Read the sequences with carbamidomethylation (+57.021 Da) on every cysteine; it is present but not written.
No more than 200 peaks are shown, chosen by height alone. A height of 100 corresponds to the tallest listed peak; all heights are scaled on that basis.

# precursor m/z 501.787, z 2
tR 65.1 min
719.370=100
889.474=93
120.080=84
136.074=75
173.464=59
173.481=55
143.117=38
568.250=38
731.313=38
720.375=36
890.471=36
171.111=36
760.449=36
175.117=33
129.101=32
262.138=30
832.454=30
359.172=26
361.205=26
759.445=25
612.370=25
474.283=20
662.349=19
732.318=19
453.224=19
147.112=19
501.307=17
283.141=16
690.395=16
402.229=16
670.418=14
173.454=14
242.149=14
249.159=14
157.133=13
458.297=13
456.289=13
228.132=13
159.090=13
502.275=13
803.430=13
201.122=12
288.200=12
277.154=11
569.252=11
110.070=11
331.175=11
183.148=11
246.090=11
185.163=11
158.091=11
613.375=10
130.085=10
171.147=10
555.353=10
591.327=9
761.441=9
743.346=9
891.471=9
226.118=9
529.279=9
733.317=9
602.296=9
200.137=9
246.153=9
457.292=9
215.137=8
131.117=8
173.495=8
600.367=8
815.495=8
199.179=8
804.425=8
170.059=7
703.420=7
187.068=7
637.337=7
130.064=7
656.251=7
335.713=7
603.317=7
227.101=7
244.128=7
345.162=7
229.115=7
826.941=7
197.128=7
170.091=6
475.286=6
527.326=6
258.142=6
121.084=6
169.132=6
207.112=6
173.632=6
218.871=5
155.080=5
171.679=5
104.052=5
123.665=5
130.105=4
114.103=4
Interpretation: LGLGGMLVDK - 99%
Calculated mass: 1001.5580 Da; Share of listed intensity explained: 34%; Measured neutral mass: 1001.559 Da; Residues whose order the peaks leave open: G5-M6
Labelled peaks:
104.052,immonium M
129.101,y1-H2O
130.085,y1-NH3
130.105,y1-H2O+i
143.117,a2
147.112,y1
171.111,b2
228.132,int GLG
244.128,y2-H2O
246.090,int GGM
262.138,y2
359.172,int LGGM
361.205,y3
529.279,b6
662.349,y6
719.370,y7
720.375,y7+i
832.454,y8
889.474,y9
890.471,y9+i
891.471,y9+2i

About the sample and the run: Organism: Labeo rohita. Experimental condition: material: intestine tissue; treatment: vehicle (PBS injection); time: 48 hours post infection. The peptides come from proteins digested with trypsin. MS/MS on Orbitrap Fusion, fragmentation by HCD.